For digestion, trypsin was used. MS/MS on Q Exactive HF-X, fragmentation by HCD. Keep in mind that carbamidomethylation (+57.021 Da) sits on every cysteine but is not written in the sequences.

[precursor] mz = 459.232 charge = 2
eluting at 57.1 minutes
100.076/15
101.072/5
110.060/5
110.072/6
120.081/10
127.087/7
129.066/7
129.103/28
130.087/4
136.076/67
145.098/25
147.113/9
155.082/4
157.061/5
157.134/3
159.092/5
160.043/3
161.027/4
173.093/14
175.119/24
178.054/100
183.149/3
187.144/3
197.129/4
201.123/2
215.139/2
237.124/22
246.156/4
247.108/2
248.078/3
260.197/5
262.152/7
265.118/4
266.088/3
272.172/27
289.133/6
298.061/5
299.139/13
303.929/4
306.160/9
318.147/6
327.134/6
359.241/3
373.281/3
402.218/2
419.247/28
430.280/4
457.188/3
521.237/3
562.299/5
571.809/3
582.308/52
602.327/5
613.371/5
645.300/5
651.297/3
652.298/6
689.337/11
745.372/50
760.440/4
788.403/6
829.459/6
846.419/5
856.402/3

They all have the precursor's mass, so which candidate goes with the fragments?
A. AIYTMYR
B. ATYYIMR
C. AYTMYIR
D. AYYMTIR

Pick B, ATYYIMR.

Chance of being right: 99%
What each peak is: {"136.08": "imm(Y)", "145.10": "a2", "155.08": "b2-H2O", "173.09": "b2", "175.12": "y1", "237.12": "int(TY-CO)", "247.11": "int(TY-H2O)", "265.12": "int(TY)", "289.13": "y2-NH3", "299.14": "int(YY-CO)", "306.16": "y2", "318.15": "b3-H2O", "327.13": "int(YY)", "402.22": "y3-NH3", "419.25": "y3", "582.31": "y4", "745.37": "y5", "846.42": "y6"}